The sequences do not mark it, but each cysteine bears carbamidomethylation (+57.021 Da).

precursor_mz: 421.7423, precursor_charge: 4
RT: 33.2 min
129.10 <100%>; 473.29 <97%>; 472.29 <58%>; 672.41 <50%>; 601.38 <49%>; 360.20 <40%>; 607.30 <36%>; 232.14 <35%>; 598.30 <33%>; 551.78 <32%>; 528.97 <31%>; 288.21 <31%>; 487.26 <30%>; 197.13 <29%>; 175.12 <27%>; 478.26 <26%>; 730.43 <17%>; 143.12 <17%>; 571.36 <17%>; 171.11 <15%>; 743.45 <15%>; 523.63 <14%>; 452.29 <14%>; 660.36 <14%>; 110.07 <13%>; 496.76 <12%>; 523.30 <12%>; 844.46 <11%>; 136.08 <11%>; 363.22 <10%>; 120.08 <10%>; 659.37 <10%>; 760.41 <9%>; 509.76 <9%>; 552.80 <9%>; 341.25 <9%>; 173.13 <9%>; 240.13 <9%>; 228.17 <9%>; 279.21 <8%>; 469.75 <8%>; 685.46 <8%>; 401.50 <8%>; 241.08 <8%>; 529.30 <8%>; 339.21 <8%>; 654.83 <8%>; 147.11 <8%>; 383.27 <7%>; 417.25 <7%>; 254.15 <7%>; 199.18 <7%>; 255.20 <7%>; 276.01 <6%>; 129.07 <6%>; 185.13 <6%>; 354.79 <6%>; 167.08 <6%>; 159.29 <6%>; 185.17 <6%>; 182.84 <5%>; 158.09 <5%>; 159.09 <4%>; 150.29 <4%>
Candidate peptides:
1) VKLLQEENEKLQGR: 0.99
Mods: none
Molecular formula: C72H126N22O24
Monoisotopic mass: 1682.9315 Da
Precursor mass error: +5.1 ppm
Intensity explained: 40%
Bond coverage: 12 of 13
From protein: Cingulin-like protein 1 (CGNL1, Q0VF96)
Protein positions: 824-837
Order taken from the database: L4-Q5
Fragment assignments: 158.09 = y1-NH3; 175.12 = y1; 228.17 = b2; 232.14 = y2; 341.25 = b3; 360.20 = y3; 417.25 = precursor-H2O++++; 473.29 = y4; 478.26 = y8-H2O++; 487.26 = y8++; 528.97 = y13+++; 551.78 = y9++; 601.38 = y5; 607.30 = y10-NH3++; 730.43 = y6; 844.46 = y7

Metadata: Material from Homo sapiens was analysed. Digestion enzyme: trypsin. The peptide ions were fragmented by HCD.